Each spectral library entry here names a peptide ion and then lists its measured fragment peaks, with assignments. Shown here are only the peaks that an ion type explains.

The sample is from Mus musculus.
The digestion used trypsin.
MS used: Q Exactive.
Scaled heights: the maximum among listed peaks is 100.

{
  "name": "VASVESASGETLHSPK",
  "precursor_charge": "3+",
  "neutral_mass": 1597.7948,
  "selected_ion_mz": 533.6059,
  "peaks": [[129.1023, 3, "y(1)-18"], [143.1179, 7, "a(2)"], [159.1127, 9, "internal SV-28"], [171.1127, 7, "b(2)"], [187.1075, 5, "internal SV"], [240.1342, 6, "b(3)-18"], [244.1658, 5, "y(2)"], [316.1506, 3, "internal SVE"], [331.1976, 10, "y(3)"], [468.2575, 11, "y(4)"], [478.2469, 9, "y(9)^2+"], [557.2782, 10, "y(11)^2+"], [581.3411, 7, "y(5)"], [612.7953, 19, "y(12)-18^2+"], [621.7991, 9, "y(12)^2+"], [671.3401, 3, "y(13)^2+"], [682.3866, 20, "y(6)"], [811.4304, 7, "y(7)"], [850.4442, 3, "y(8)-18"], [868.4557, 43, "y(8)"], [937.4788, 24, "y(9)-18"], [955.4854, 100, "y(9)"], [1026.5179, 45, "y(10)"], [1095.5455, 9, "y(11)-18"], [1113.5553, 92, "y(11)"], [1224.5834, 26, "y(12)-18"], [1242.5944, 60, "y(12)"]]
}
Confidence: very strong

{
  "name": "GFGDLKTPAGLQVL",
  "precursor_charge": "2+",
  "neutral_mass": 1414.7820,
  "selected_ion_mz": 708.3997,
  "peaks": [[120.0811, 5, "imm. F"], [177.1024, 9, "a(2)"], [205.0975, 3, "b(2)"], [231.1706, 4, "y(2)"], [339.2033, 4, "internal PAGL"], [341.2180, 4, "y(3)-18"], [377.1457, 4, "b(4)"], [462.2345, 6, "a(5)"], [467.2608, 11, "internal PAGLQ"], [490.2313, 6, "b(5)"], [520.2853, 3, "b(11)-18^2+"], [529.2897, 4, "b(11)^2+"], [566.3260, 3, "internal PAGLQV"], [618.3222, 6, "b(6)"], [701.3674, 4, "b(7)-18"], [719.3712, 31, "b(7)"], [887.4556, 13, "b(9)"], [926.4723, 13, "b(10)-18"], [944.4838, 100, "b(10)"], [1029.5704, 7, "a(11)"], [1039.5546, 20, "b(11)-18"], [1057.5681, 71, "b(11)"], [1157.6365, 4, "a(12)"], [1167.6145, 7, "b(12)-18"], [1185.6333, 23, "b(12)"]]
}
Confidence: very strong

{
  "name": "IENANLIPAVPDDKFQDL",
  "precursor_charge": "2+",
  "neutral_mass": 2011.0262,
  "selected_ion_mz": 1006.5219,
  "peaks": [[328.1142, 3, "internal PDD"], [357.1769, 3, "b(3)"], [413.2125, 5, "internal NANL"], [428.2145, 3, "b(4)"], [456.2094, 14, "internal PDDK"], [514.2643, 2, "a(5)"], [524.2471, 5, "b(5)-18"], [525.2298, 10, "b(5)-17"], [542.2575, 9, "b(5)"], [595.2749, 2, "internal PAVPDD"], [603.2778, 11, "internal PDDKF"], [627.3478, 3, "a(6)"], [638.3153, 13, "b(6)-17"], [650.3516, 7, "y(5)"], [655.3419, 16, "b(6)"], [731.3354, 15, "internal PDDKFQ"], [751.3981, 5, "b(7)-17"], [765.3758, 9, "y(6)"], [768.4280, 3, "b(7)"], [959.4472, 13, "y(8)-18"], [977.4584, 81, "y(8)"], [1076.5229, 14, "y(9)"], [1226.5957, 15, "y(11)-18"], [1244.6174, 100, "y(11)"], [1357.6907, 13, "y(12)"]]
}
Confidence: very strong

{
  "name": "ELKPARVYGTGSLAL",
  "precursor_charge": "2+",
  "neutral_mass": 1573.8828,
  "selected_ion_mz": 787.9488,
  "peaks": [[215.1392, 2, "a(2)"], [621.3365, 11, "b(12)-18^2+"], [630.3431, 6, "b(12)^2+"], [677.8803, 3, "b(13)-18^2+"], [957.5569, 3, "b(8)"], [1014.5784, 2, "b(9)"], [1172.6396, 6, "b(11)"], [1187.6401, 3, "y(12)-17"], [1204.6722, 100, "y(12)"], [1231.6783, 8, "a(12)"], [1241.6699, 27, "b(12)-18"], [1259.6710, 25, "b(12)"], [1332.7593, 8, "y(13)"], [1344.7590, 26, "a(13)"], [1372.7617, 4, "b(13)"]]
}
Confidence: very strong